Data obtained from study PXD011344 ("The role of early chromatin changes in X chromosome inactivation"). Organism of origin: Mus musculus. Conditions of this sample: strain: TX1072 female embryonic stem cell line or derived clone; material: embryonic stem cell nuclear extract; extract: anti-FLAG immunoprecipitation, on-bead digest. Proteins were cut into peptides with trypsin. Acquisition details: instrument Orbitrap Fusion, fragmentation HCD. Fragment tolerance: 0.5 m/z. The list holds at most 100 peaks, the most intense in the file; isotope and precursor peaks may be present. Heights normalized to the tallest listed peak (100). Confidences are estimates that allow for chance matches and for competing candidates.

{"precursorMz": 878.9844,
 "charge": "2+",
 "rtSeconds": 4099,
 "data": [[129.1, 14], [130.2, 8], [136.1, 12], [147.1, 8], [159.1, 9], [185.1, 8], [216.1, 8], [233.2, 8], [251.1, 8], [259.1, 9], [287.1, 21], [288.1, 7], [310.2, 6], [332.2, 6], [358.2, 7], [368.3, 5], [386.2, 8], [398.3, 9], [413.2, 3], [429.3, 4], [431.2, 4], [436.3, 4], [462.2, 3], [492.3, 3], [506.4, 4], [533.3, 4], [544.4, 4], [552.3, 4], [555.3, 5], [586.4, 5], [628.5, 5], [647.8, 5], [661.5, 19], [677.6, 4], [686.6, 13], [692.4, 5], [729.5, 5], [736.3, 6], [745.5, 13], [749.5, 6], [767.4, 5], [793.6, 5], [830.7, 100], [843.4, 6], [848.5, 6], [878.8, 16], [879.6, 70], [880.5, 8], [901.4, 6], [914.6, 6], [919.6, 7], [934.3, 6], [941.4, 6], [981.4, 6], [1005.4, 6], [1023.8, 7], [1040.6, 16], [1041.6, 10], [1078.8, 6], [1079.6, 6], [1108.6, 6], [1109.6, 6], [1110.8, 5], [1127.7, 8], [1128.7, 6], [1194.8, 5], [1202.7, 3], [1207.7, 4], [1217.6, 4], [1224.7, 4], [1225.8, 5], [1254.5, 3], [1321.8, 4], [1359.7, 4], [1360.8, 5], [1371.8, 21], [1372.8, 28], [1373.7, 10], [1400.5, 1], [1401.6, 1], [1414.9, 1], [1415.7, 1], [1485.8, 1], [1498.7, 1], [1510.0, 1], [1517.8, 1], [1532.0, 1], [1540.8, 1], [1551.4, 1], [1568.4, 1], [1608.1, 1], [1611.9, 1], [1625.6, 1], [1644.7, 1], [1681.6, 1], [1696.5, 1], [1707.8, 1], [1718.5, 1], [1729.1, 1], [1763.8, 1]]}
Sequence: SAGAVPFSPTLGQIGGAVK
P(correct): 99%
PTMs: none | Molecular formula: C79H129N21O24 | Monoisotopic mass: 1755.9519 Da | Mass error: +1.3 ppm | Intensity explained: 25% | Source protein: Phosphatidylinositol 4-phosphate 3-kinase C2 domain-containing subunit alpha (Pik3c2a, Q61194) | Residues: 1546-1564 | Observed mass: 1755.954 Da | Order not fixed by the main ion series: S1-A2, P6-F7, P9-L11, G12-Q13, G15-V18
Marked peaks: 129.1 y(1)-H2O, 147.1 y(1), 159.1 b(2), 216.1 b(3), 259.1 a(4), 287.1 b(4), 358.2 a(5), 368.3 b(5)-H2O, 386.2 b(5), 413.2 y(5)-H2O, 431.2 y(5), 544.4 y(6), 686.6 y(14) 2+, 729.5 y(8), 1040.6 y(11), 1041.6 y(11) 13C, 1127.7 y(12), 1128.7 y(12) 13C, 1371.8 y(14)